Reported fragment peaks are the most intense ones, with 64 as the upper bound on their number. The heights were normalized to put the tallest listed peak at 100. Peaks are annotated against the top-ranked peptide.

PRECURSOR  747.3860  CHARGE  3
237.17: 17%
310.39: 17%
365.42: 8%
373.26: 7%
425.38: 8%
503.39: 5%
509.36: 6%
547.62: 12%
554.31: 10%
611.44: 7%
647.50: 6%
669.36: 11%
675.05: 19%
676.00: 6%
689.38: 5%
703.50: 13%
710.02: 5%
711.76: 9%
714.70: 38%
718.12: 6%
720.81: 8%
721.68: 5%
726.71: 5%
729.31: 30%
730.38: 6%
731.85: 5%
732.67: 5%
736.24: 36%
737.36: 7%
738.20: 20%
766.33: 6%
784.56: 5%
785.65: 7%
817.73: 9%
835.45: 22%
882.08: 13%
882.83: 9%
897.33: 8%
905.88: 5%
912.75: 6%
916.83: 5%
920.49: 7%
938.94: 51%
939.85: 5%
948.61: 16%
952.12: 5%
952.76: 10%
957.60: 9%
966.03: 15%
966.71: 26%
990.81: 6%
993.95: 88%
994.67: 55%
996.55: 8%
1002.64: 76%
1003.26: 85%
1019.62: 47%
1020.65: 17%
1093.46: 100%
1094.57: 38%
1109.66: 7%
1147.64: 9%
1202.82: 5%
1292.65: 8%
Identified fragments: 237.17 -> b2+, 310.39 -> y2+, 425.38 -> y3+, 547.62 -> y9++, 554.31 -> y4+, 611.44 -> y10++, 669.36 -> y5+, 703.50 -> y12++, 714.70 -> y18+++, 729.31 -> b13++, 766.33 -> y6-H2O+, 817.73 -> y14++, 835.45 -> b7+, 882.08 -> y15++, 897.33 -> y7+, 938.94 -> y16++, 948.61 -> b8+, 966.03 -> b17++, 996.55 -> y8+, 1002.64 -> y17++, 1019.62 -> b9+, 1020.65 -> b9+ M+1, 1093.46 -> y9+, 1094.57 -> y9+ M+1, 1147.64 -> b10+, 1292.65 -> y11+
Candidate: VHQIEEVLAKPVIDDEDYK
Reliability: 99%
Modified residues: none; Formula: C100H158N24O34; Calculated monoisotopic mass: 2239.1372 Da; Precursor mass error: -0.5 ppm; Explained intensity: 53%; Protein match: Ubiquitin carboxyl-terminal hydrolase 1 (UBP1, P25037); Protein positions: 426-444; Taxon: Saccharomyces cerevisiae; Measured neutral mass: 2239.136 Da

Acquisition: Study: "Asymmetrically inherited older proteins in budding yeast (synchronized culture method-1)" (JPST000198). The sample originates from Saccharomyces cerevisiae. Sample details: material: mother cells; treatment: alpha-factor synchronization; time: one cell cycle after G1 release; fraction: fraction 4. Proteins were proteolysed with trypsin. Recorded on LTQ Orbitrap. The fragment scans are low resolution (about ±0.5 m/z).